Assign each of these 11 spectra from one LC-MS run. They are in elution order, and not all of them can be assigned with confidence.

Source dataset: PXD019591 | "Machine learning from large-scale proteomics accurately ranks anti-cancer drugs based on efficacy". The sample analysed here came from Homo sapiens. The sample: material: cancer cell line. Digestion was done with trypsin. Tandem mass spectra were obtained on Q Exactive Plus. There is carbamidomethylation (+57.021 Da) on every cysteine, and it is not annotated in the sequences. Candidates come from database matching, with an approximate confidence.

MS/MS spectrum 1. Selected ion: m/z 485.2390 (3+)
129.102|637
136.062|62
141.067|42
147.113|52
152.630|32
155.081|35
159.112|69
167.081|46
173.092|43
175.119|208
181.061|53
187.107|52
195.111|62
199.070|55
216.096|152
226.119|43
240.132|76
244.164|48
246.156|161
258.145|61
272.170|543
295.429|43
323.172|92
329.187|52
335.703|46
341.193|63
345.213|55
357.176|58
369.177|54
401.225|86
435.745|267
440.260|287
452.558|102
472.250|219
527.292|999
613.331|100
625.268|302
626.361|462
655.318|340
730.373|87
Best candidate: KKEQSEVSVS[+79.9663]PR - secure, 99%
Modifications: phosphorylation on S10; Calculated mass: 1452.6974 Da; Precursor error: -1.5 ppm; Cleavages seen: 5 of 11; Organism: Homo sapiens; Measured neutral mass: 1452.695 Da
Peak annotations: 527.292 [y5-H3PO4+] | 129.102 [b2++] | 272.170 [y2+] | 626.361 [y6-H3PO4+] | 625.268 [y5+] | 440.260 [y4-H3PO4+] | 175.119 [y1+] | 216.096 [int. QS] | 730.373 [b6+] | 240.132 [int. KE-H2O] | 159.112 [int. VS-CO] | 341.193 [y3-H3PO4+] | 258.145 [int. KE] | 357.176 [b6-NH3++] | 187.107 [int. VS]

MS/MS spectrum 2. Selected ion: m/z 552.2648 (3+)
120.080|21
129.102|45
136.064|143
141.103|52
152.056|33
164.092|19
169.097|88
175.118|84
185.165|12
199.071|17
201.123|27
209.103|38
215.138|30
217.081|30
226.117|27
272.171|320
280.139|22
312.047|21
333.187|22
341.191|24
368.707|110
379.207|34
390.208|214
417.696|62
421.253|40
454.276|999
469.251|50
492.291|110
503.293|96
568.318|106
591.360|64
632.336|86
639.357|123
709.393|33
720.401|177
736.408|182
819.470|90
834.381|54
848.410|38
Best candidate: KLNS[+79.9663]GGGLSEELGSAR - favoured, 80%; KLNSGGGLS[+79.9663]EELGSAR - outside chance, 10%
Positional isomers that this scan does not fully resolve.
Organism: Homo sapiens; Measured neutral mass: 1653.773 Da
Peak annotations for the leading candidate: 390.208 [y4+] | 503.293 [y5+] | 632.336 [y6+] | 175.118 [y1+] | 848.410 [y8+] | 709.393 [b8-H3PO4+] | 333.187 [y3+]

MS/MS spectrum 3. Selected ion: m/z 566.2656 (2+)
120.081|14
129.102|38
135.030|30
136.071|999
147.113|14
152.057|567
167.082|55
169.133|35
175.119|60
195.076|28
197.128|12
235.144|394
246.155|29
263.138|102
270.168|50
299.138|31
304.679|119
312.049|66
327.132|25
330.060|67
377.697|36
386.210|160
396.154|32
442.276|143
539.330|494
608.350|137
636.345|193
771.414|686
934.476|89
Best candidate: VYYS[+79.9663]PPVAR - secure, 99%
Modifications: phosphorylation on S4; Calculated mass: 1130.5162 Da; Precursor error: +0.4 ppm; Cleavages seen: 5 of 8; Organism: Homo sapiens; Measured neutral mass: 1130.517 Da
Peak annotations: 771.414 [y7-H3PO4+] | 539.330 [y5+] | 235.144 [a2+] | 386.210 [y7-H3PO4++] | 442.276 [y4+] | 608.350 [y6-H3PO4+] | 304.679 [y6-H3PO4++] | 263.138 [b2+] | 934.476 [y8-H3PO4+] | 175.119 [y1+] | 270.168 [y5++] | 169.133 [int. PV-CO] | 299.138 [int. YY-CO] | 246.155 [y2+] | 327.132 [int. YY] | 197.128 [int. PV]

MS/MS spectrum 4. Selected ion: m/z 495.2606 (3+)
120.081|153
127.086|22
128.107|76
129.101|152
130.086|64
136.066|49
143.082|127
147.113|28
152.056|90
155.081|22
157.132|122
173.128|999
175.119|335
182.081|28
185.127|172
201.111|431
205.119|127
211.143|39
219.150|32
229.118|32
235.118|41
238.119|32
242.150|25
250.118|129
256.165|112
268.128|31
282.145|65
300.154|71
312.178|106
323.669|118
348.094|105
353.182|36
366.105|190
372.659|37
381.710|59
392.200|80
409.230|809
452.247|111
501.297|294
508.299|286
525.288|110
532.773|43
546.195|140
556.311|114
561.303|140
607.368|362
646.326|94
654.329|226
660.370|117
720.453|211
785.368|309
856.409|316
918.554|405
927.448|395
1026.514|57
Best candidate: TVPST[+79.9663]PTLVVPHR - probable, 85%; T[+79.9663]VPSTPTLVVPHR - outside chance, 10%
Positional isomers that this scan does not fully resolve.
Modifications: phosphorylation on T5; Calculated mass: 1482.7596 Da; Precursor error: +0.3 ppm; Cleavages seen: 7 of 12; Organism: Homo sapiens; Measured neutral mass: 1482.760 Da
Peak annotations for the leading candidate: 173.128 [a2+] | 409.230 [y3+] | 918.554 [y8+] | 607.368 [y5+] | 175.119 [y1+] | 501.297 [y9-H3PO4++] | 508.299 [y4+] | 720.453 [y6+] | 366.105 [int. PST[+79.9663]] | 205.119 [y3++] | 312.178 [y2+] | 348.094 [int. PST[+79.9663]-H2O] | 646.326 [b12-H2O++] | 392.200 [y3-NH3+] | 235.118 [int. PH]

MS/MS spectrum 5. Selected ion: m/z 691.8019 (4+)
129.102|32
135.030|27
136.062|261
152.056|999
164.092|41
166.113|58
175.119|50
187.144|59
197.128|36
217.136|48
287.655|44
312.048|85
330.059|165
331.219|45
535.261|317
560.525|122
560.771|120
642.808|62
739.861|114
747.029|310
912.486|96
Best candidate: LT[+79.9663]DPHRAPSDTGSLS[+79.9663]PPWDQDRR - outside chance, 15%; LTDPHRAPS[+79.9663]DTGSLS[+79.9663]PPWDQDRR - outside chance, 15%; LTDPHRAPSDTGS[+79.9663]LS[+79.9663]PPWDQDRR - outside chance, 10%; LTDPHRAPSDT[+79.9663]GSLS[+79.9663]PPWDQDRR - outside chance, 5%
Positional isomers that this scan does not fully resolve.
Measured neutral mass: 2763.178 Da
Peak annotations for the leading candidate: 535.261 [y8++] | 166.113 [y2++] | 175.119 [y1+] | 331.219 [y2+] | 287.655 [y4++] | 197.128 [b2-H3PO4+]

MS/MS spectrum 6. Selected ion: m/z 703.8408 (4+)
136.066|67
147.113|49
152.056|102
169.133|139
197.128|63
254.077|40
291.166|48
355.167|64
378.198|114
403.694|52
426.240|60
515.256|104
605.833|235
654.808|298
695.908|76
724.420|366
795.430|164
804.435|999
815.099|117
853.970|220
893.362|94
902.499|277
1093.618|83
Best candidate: DSS[+79.9663]PSRDPSPVCGSLRPPIVIHSSGK - outside chance, 35%; DSSPSRDPS[+79.9663]PVCGSLRPPIVIHSSGK - outside chance, 30%; DS[+79.9663]SPSRDPSPVCGSLRPPIVIHSSGK - outside chance, 15%; DSSPS[+79.9663]RDPSPVCGSLRPPIVIHSSGK - outside chance, 10%
Positional isomers that this scan does not fully resolve.
Organism: Homo sapiens; Measured neutral mass: 2811.334 Da
Peak annotations for the leading candidate: 804.435 [y15++] | 724.420 [y14++] | 902.499 [y17++] | 853.970 [y16++] | 795.430 [y15-H2O++] | 169.133 [int. PV-CO] | 815.099 [y23+++] | 378.198 [y4+] | 515.256 [y5+] | 695.908 [y13++] | 197.128 [int. PV] | 147.113 [y1+] | 291.166 [y3+]

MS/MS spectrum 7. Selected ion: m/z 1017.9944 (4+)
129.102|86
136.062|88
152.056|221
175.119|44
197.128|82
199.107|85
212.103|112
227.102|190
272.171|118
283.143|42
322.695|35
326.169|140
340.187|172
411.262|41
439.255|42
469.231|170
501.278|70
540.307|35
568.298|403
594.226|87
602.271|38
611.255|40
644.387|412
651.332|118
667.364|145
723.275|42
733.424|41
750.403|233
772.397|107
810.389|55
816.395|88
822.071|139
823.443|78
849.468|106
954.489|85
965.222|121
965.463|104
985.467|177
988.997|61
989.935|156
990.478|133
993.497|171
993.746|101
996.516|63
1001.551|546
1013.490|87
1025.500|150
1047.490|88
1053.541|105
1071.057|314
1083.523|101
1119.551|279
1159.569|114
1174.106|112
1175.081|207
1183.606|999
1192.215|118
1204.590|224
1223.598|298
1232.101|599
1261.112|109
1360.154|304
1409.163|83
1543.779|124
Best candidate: VPEIEVTVEGPNNNNPQTSAVRT[+79.9663]PTQTNGSNVPFKPR - uncertain, 50%; VPEIEVTVEGPNNNNPQTSAVRTPT[+79.9663]QTNGSNVPFKPR - outside chance, 15%; VPEIEVTVEGPNNNNPQTSAVRTPTQT[+79.9663]NGSNVPFKPR - outside chance, 10%; VPEIEVTVEGPNNNNPQTS[+79.9663]AVRTPTQTNGSNVPFKPR - outside chance, 5%
Positional isomers that this scan does not fully resolve.
Organism: Homo sapiens; Measured neutral mass: 4067.948 Da
Peak annotations for the leading candidate: 1232.101 [y22++] | 1001.551 [y9+] | 644.387 [y5+] | 568.298 [b5+] | 1223.598 [y22-NH3++] | 1119.551 [y20++] | 750.403 [b7-H2O+] | 1175.081 [y21-NH3++] | 227.102 [int. PE] | 340.187 [int. PEI] | 993.497 [p-H3PO4++++] | 469.231 [int. PEIE] | 1025.500 [y18++] | 667.364 [b6+] | 326.169 [b3+] | 272.171 [y2+] | 212.103 [int. PN] | 849.468 [b8-H2O+] | 1053.541 [b10+] | 993.746 [p-H3PO4++++ isotope] | 1013.490 [p-H2O++++] | 199.107 [int. PT] | 197.128 [b2+] | 501.278 [y9++] | 996.516 [b9+] | 175.119 [y1+] | 439.255 [b4+] | 322.695 [y5++]

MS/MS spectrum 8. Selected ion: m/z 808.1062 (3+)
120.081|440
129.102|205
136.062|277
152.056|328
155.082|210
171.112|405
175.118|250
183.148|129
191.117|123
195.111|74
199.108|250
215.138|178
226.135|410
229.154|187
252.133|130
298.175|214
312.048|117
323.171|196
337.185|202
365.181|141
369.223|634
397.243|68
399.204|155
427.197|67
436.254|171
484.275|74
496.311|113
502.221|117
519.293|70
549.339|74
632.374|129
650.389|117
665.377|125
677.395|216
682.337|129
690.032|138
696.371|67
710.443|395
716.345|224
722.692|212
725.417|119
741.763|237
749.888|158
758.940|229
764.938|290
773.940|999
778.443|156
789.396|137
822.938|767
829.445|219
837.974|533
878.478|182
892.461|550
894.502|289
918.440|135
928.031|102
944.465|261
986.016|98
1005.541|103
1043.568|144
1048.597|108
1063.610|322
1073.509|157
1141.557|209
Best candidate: TPPGALLGAPPPLVPAPRPSS[+79.9663]PPR - favoured, 70%; TPPGALLGAPPPLVPAPRPS[+79.9663]SPPR - outside chance, 15%
Positional isomers that this scan does not fully resolve.
Organism: Homo sapiens; Measured neutral mass: 2421.297 Da
Peak annotations for the leading candidate: 773.940 [y15-H3PO4++] | 822.938 [y15++] | 369.223 [y3+] | 837.974 [y17-H3PO4++] | 171.112 [a2+] | 1063.610 [y22-H3PO4++] | 894.502 [y18-H3PO4++] | 175.118 [y1+] | 199.108 [b2+] | 1141.557 [y10+] | 323.171 [int. PPGA] | 436.254 [int. PPGAL] | 778.443 [b9+] | 1043.568 [y10-H3PO4+] | 252.133 [int. PPG] | 632.374 [b7-H2O+] | 725.417 [y14-H3PO4++] | 650.389 [b7+] | 549.339 [int. PPGALL] | 519.293 [b6-H2O+]

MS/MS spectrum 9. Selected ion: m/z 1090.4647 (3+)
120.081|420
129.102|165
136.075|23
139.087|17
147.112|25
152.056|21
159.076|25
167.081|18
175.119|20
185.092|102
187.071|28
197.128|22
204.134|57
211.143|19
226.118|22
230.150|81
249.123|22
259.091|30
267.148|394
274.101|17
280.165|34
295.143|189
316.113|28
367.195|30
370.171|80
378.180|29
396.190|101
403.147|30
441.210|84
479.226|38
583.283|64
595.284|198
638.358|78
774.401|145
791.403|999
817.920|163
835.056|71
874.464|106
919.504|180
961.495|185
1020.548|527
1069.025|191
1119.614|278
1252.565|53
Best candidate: FFTTGS[+79.9663]DS[+79.9663]ESESSLSGEELVTKPVGGNYGK - outside chance, 30%; FFTTGS[+79.9663]DSES[+79.9663]ESSLSGEELVTKPVGGNYGK - outside chance, 20%; FFTTGSDS[+79.9663]ES[+79.9663]ESSLSGEELVTKPVGGNYGK - outside chance, 15%; FFTT[+79.9663]GSDS[+79.9663]ESESSLSGEELVTKPVGGNYGK - outside chance, 5%
Positional isomers that this scan does not fully resolve.
Measured neutral mass: 3268.372 Da
Peak annotations for the leading candidate: 791.403 [y8+] | 1020.548 [y10+] | 120.081 [Imm-F] | 267.148 [a2+] | 1119.614 [y11+] | 595.284 [y6+] | 295.143 [b2+] | 961.495 [y19++] | 919.504 [y9+] | 129.102 [y1-H2O+] | 817.920 [y16++] | 774.401 [y15++] | 874.464 [y17++] | 396.190 [b3+] | 230.150 [int. TK] | 204.134 [y2+] | 479.226 [b4-H2O+] | 403.147 [int. SGEE] | 259.091 [int. EE] | 367.195 [y3+] | 378.180 [b3-H2O+] | 316.113 [int. GEE] | 187.071 [int. GE] | 147.112 [y1+] | 159.076 [int. TG] | 136.075 [Imm-Y] | 249.123 [int. FT] | 197.128 [int. PV] | 274.101 [int. SGE]

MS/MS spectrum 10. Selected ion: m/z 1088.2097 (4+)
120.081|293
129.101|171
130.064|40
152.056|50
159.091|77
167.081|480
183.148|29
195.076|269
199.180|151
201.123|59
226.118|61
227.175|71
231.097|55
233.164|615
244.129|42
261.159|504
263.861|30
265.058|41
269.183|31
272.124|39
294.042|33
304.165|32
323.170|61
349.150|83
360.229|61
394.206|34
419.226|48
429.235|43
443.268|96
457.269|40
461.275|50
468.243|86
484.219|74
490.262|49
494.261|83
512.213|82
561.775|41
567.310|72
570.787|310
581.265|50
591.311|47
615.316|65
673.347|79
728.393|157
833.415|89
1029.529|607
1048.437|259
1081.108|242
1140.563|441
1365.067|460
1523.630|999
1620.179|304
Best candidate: FIVTLDGVPS[+79.9663]PPGYMS[+79.9663]DQEEDMCFEGMKPVNQTAASNK - favoured, 75%; FIVTLDGVPS[+79.9663]PPGY[+79.9663]MSDQEEDMCFEGMKPVNQTAASNK - outside chance, 10%
Positional isomers that this scan does not fully resolve.
Organism: Homo sapiens; Measured neutral mass: 4348.810 Da
Peak annotations for the leading candidate: 1523.630 [y27-H3PO4++] | 233.164 [a2+] | 1029.529 [y10+] | 261.159 [b2+] | 1365.067 [y24-H3PO4++] | 120.081 [Imm-F] | 1081.108 [y28+++] | 129.101 [y1-H2O+] | 728.393 [b7-H2O+] | 443.268 [b4-H2O+] | 833.415 [y8+] | 673.347 [y13++] | 360.229 [b3+] | 201.123 [int. VT] | 461.275 [b4+] | 490.262 [y5+] | 419.226 [y4+] | 591.311 [y6+] | 429.235 [int. VTLD] | 244.129 [y2-NH3+] | 265.058 [int. PS[+79.9663]] | 272.124 [int. DGV]

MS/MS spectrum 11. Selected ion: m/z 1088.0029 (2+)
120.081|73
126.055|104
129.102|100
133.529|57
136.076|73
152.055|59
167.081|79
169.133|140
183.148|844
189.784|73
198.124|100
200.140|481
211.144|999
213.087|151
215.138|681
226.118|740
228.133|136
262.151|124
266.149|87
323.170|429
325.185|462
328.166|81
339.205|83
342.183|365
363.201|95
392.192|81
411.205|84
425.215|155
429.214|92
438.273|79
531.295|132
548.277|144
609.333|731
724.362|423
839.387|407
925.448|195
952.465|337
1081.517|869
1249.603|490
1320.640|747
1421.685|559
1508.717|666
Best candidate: NLPIMSTAS[+79.9663]VEIDDALYSR - secure, 99%
Modifications: phosphorylation on S9; Calculated mass: 2173.9967 Da; Precursor error: -2.5 ppm; Cleavages seen: 10 of 18; Organism: Homo sapiens; Measured neutral mass: 2173.991 Da
Peak annotations: 211.144 [int. LP] | 1081.517 [y9+] | 183.148 [int. LP-CO] | 1320.640 [y12-H3PO4+] | 609.333 [y5+] | 1508.717 [y14-H3PO4+] | 1421.685 [y13-H3PO4+] | 1249.603 [y11-H3PO4+] | 200.140 [a2+] | 325.185 [b3+] | 724.362 [y6+] | 839.387 [y7+] | 342.183 [int. PIM] | 952.465 [y8+] | 925.448 [y17-H3PO4++] | 425.215 [y3+] | 228.133 [b2+] | 262.151 [y2+] | 429.214 [int. PIMS] | 438.273 [b4+] | 136.076 [Imm-Y]